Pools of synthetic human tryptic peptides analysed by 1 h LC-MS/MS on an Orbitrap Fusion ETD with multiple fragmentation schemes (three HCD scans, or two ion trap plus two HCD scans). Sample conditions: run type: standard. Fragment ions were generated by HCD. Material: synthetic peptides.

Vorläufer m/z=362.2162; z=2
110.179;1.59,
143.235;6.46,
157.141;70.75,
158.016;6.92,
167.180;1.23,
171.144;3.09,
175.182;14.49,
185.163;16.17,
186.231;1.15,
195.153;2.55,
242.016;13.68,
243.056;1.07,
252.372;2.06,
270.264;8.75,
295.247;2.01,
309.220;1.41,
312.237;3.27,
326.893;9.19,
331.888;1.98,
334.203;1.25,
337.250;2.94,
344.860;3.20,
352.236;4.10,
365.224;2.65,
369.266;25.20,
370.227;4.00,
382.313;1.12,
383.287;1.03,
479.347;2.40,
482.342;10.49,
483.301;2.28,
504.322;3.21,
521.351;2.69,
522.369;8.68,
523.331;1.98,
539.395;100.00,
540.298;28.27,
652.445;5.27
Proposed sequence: ALGLGHR [60%]
Neutral mass: 722.418 Da
Assigned peaks: no assignments